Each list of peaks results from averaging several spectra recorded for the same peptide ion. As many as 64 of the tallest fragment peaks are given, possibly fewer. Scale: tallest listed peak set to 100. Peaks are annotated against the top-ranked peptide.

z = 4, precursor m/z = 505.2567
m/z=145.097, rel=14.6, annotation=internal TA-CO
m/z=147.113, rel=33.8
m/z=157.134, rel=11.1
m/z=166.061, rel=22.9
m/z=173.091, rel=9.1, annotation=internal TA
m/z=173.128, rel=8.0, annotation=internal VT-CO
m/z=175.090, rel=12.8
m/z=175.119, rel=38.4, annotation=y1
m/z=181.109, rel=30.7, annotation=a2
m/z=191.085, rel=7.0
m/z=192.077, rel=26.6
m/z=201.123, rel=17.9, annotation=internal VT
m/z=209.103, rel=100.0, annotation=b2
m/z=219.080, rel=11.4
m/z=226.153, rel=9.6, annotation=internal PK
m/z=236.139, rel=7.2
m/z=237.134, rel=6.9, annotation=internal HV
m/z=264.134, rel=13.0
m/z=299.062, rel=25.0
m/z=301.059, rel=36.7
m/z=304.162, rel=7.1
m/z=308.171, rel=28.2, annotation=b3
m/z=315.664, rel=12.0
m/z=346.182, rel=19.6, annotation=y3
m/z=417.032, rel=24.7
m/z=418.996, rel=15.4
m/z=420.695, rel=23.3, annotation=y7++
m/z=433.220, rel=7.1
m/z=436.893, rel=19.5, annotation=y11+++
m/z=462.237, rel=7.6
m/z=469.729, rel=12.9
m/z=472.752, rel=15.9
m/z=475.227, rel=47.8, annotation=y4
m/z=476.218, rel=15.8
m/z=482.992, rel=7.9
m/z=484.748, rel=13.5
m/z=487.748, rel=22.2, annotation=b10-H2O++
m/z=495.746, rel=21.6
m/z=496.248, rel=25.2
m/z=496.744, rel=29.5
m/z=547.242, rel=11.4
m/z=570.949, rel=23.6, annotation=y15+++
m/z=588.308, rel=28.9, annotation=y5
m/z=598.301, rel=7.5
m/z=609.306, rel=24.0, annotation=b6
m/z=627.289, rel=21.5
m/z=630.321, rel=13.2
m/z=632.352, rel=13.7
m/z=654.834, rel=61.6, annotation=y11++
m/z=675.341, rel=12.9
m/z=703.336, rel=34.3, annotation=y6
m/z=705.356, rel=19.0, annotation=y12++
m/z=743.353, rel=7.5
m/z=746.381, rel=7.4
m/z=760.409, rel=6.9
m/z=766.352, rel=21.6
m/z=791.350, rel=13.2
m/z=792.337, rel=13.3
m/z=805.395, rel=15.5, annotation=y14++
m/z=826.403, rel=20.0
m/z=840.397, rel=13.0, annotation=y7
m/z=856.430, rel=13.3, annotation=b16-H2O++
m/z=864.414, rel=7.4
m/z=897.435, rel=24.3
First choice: AHVTAETPKGK[Carboxymethyl]HDIEGNR
Conf.: very strong
Competing matches: none
Chemical formula: C84H136N28O30 | Matched intensity: 50% | Protein match: Toxin-antitoxin biofilm protein TabA (tabA, P0AF96) | Organism: Escherichia coli | Residues whose order the peaks leave open: A1-H2, A5-E6, P8-K11, G16-N17

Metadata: The sample was taken from Escherichia coli. The fragments were produced by HCD.